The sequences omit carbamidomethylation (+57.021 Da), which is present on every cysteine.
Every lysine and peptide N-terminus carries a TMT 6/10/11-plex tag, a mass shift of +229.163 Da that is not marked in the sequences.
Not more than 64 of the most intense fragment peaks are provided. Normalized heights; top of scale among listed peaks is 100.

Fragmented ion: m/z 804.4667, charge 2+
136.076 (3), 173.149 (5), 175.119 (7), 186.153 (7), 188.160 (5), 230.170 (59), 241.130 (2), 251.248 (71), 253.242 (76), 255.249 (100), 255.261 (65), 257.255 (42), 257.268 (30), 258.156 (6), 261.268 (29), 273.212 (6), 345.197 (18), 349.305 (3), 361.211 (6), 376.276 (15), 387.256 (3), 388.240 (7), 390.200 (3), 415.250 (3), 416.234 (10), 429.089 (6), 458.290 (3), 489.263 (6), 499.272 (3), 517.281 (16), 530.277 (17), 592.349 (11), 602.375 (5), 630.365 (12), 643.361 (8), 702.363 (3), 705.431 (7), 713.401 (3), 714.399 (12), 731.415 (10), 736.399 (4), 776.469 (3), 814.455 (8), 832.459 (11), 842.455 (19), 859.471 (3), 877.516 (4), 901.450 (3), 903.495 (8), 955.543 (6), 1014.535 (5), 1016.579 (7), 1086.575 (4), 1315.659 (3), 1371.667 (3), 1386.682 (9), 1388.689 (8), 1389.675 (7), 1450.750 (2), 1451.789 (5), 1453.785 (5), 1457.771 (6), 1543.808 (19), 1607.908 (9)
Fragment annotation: 376.276 [y1+ +K] | 592.349 [y3+ +SE] | 705.431 [y4+ +L] | 776.469 [y5+ +A] | 877.516 [y6+ +T] | 345.197 [b1+ +D] | 416.234 [b2+ +A] | 517.281 [b3+ +T] | 630.365 [b4+ +L] | 731.415 [b5+ +T] | 832.459 [b6+ +T] | 903.495 [b7+ +A] | 1016.579 [b8+ +L] | 499.272 [b3-H2O+] | 713.401 [b5-H2O+] | 814.455 [b6-H2O+] | 388.240 [a2+] | 230.170 [intact tag]
Leading candidate: DATLTTALSEK, almost certain
PTMs: only the fixed ones
Elemental formula: C64[13C]8H124N14[15N]2O24
Monoisotopic mass: 1606.9183 Da
Precursor mass error: +0.3 ppm
Backbone bonds with an ion: 9 of 10
Source protein: Lamin B1 (A0A3Q2D1P1)
Protein positions: 143-153
Species: Cyprinodon variegatus
Observed mass: 1606.919 Da
Residues whose order the peaks leave open: S9-E10
Further peaks fit a co-eluting peptide: GQDLAQIMAEM[Oxidation]R, 2+, precursor 804.41. Ions: 175.119 [y1+] | 415.250 [b2+] | 530.277 [b3+] | 643.361 [b4+] | 714.399 [b5+] | 842.455 [b6+] | 955.543 [b7+] | 1086.575 [b8+]

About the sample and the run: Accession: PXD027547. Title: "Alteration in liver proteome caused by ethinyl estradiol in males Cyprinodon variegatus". The biological material was derived from Cyprinodon variegatus. Conditions of this sample: run type: fraction series; material: liver; sex: male; TMT mix: 5 ethinyl estradiol 100 ng/L pools and 5 solvent control (DMSO) pools; time: 7 days exposure. The protein sample was treated with trypsin for digestion. The mass spectrometer used for acquisition was LTQ Orbitrap Elite.